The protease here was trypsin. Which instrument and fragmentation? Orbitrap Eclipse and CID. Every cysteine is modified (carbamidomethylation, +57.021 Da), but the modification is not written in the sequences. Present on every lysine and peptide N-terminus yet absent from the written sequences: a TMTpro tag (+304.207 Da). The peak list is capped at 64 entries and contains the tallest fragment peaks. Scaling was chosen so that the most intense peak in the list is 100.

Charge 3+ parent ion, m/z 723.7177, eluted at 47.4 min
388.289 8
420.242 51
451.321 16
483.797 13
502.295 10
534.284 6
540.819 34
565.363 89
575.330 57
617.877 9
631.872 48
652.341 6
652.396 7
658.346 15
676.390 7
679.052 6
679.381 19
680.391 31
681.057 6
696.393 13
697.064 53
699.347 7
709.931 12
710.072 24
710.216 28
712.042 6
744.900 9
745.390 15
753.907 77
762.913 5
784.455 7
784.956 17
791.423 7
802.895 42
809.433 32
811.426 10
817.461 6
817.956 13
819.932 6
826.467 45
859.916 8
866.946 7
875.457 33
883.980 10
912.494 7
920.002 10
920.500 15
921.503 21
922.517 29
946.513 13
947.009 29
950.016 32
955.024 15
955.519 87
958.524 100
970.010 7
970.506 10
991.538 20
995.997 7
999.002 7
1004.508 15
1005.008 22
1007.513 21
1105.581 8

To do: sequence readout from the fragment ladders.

The precursor ion at m/z 723.7177 carries charge 3+, so its neutral mass is 2168.131 Da.

Series: y; read from: C-terminus; start: water plus a proton (19.018):
y1 451.321: +432.303 = K(+304.21)
y2 565.363: +114.042 = N
y3 680.391: +115.028 = D
y4 809.433: +129.042 = E
y5 922.517: +113.084 = L/I
From the last y ion up to MH+: 1246.62 = a gap, left open

b ions read from the N-terminal end; the starting point is a proton (1.007):
b1 420.242: +419.235 = D with the terminal +304.21
b2 534.284: +114.042 = N

The complement of y 922.517 lies 713.34 from b 534.284: a gap, left open

These singly charged ions give only part of the sequence: DN{713.34}LEDNK. Leu and Ile weigh the same, so both are written L.

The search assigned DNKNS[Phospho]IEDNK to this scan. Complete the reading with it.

K[TMTpro]NS[Phospho] accounts for the 713.34 gap (calc. 713.343).
Its calculated mass is 2168.130 Da, and the precursor gives 2168.131.

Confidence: 99%
Peak assignments:
451.32 y1
565.36 y2
680.39 y3
809.43 y4
922.52 y5
875.46 y9²⁺
420.24 b1
534.28 b2
483.80 b3²⁺
540.82 b4²⁺
802.90 b8²⁺
859.92 b9²⁺
791.42 y4-H2O
991.54 y6-H3PO4
1105.58 y7-H3PO4
826.47 y9-H3PO4²⁺
866.95 y9-NH3²⁺
575.33 b5-H3PO4²⁺
631.87 b6-H3PO4²⁺
696.39 b7-H3PO4²⁺
753.91 b8-H3PO4²⁺